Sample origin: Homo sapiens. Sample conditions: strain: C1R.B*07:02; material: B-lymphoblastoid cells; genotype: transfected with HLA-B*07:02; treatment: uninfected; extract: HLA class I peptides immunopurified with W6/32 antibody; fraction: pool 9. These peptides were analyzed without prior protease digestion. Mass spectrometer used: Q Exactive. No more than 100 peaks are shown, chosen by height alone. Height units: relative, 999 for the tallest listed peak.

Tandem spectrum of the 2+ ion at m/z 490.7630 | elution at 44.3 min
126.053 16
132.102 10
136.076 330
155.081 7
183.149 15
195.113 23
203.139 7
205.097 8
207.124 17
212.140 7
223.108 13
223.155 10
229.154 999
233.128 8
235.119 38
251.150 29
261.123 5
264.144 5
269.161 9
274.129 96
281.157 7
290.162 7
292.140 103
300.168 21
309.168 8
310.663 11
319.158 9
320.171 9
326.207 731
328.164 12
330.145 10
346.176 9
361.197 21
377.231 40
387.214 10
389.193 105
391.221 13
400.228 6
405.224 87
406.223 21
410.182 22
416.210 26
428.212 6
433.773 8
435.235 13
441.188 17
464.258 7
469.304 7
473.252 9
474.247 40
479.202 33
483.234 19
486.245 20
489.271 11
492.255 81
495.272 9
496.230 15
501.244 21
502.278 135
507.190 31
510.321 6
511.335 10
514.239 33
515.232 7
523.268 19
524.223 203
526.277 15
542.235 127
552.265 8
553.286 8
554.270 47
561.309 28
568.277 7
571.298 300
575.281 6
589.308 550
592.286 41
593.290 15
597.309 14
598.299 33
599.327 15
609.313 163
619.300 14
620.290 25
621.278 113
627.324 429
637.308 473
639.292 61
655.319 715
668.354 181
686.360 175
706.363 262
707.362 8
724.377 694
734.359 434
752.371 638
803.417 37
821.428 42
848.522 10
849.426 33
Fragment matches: y2+ 229.154 | y3+ 326.207 | b6+ 655.319 | a7+ 724.377 | b7+ 752.371 | b6-H2O+ 637.308 | b7-H2O+ 734.359 | a6+ 627.324 | Imm-Y 136.076 | b3+ 292.140 | b3-H2O+ 274.129 | b4+ 405.224 | a8+ 821.428 | a4+ 377.231 | b5-H2O+ 474.247 | PH internal 235.119 | b8+ 849.426 | PHISY internal 598.299 | HI internal 251.150 | b8-H2O++ 416.210 | PP internal 195.113 | HISY internal 501.244 | PH-CO internal 207.124 | PHIS internal 435.235 | b6++ 328.164 | b4-H2O+ 387.214 | y1+ 132.102 | HI-CO internal 223.155 | b6-H2O++ 319.158 | YP-CO internal 233.128 | b2+ 155.081 | a3+ 264.144 | YP internal 261.123
Rank 1: GPHISYPPL
How sure: 0.99
Mods: none
Chemical formula: C47H69N11O12
Matched intensity: 65%
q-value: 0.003
Neutral mass: 979.511 Da
Residues the ladder does not order: G1-P2, S5-Y6